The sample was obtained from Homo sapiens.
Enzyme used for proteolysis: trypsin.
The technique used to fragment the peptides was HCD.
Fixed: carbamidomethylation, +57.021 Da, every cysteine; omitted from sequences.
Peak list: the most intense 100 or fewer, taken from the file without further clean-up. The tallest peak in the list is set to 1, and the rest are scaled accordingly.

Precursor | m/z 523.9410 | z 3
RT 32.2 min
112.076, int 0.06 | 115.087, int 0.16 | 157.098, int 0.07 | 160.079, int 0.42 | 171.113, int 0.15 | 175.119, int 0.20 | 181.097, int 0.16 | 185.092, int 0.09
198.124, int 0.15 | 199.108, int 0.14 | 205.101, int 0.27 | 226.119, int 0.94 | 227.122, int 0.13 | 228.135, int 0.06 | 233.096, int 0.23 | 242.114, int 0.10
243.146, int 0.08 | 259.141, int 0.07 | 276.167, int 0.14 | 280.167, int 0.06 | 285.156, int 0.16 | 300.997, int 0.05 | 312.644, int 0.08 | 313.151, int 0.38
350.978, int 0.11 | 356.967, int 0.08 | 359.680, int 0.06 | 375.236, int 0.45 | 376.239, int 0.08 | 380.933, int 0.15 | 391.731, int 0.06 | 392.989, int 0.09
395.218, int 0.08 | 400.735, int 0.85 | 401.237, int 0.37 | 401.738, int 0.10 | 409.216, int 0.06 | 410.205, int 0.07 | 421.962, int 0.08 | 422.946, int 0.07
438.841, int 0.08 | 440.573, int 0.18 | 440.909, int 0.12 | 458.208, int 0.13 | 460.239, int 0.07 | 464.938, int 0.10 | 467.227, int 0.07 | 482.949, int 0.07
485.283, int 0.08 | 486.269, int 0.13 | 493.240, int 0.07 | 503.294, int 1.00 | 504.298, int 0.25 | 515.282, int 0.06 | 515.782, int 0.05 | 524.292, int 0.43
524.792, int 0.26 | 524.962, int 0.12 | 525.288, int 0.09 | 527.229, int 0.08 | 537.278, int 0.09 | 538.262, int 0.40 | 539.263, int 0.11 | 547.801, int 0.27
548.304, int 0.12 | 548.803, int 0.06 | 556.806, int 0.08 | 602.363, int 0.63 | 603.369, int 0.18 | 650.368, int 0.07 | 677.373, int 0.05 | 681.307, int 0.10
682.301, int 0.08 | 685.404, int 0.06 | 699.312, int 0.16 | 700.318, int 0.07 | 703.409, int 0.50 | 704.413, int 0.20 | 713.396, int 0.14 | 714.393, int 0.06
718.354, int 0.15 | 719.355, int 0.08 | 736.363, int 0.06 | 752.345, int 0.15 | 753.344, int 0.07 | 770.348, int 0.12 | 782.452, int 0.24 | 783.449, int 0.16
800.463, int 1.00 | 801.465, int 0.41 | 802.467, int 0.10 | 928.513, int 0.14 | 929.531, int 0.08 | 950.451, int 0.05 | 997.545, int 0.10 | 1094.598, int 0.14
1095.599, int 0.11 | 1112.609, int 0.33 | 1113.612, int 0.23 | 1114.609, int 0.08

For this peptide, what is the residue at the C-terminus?
It is arginine (R).

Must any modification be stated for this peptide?
Negative.

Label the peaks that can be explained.
175.119  y1 +R
276.167  y2 +T
375.236  y3 +V
503.294  y4 +Q
602.363  y5 +V
703.409  y6 +T
800.463  y7 +P
400.735  y7^2+
928.513  y9 +GA
1112.609  y11 +PS
556.806  y11^2+
233.096  b2 +MT
458.208  b4 +PQ
699.312  b7 +PSG
770.348  b8 +A
259.141  y2-NH3
485.283  y4-H2O
486.269  y4-NH3
243.146  y4-H2O^2+
685.404  y6-H2O
782.452  y7-H2O
391.731  y7-H2O^2+
997.545  y10-H2O
1094.598  y11-H2O
547.801  y11-H2O^2+
681.307  b7-H2O
752.345  b8-H2O
205.101  a2
157.098  internal PS-CO
171.113  internal TP-CO
181.097  internal TP-H2O
185.092  internal PS
198.124  internal PQ-CO
199.108  internal TP
226.119  internal PQ
228.135  internal VQ
242.114  internal PSG
313.151  internal QPS
410.205  internal PQPS
467.227  internal PQPSG
538.262  internal PQPSGA
227.122  internal PQ isotope
376.239  y3 isotope
401.237  y7^2+ isotope
401.738  y7^2+ 2nd isotope
504.298  y4 isotope
539.263  internal PQPSGA isotope
548.304  y11-H2O^2+ isotope
548.803  y11-H2O^2+ 2nd isotope
603.369  y5 isotope
700.318  b7 isotope
704.413  y6 isotope
753.344  b8-H2O isotope
783.449  y7-H2O isotope
801.465  y7 isotope
802.467  y7 2nd isotope
1095.599  y11-H2O isotope
1113.612  y11 isotope
1114.609  y11 2nd isotope

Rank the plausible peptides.
MTPQPSGAPTVQVTR (confidence 0.99)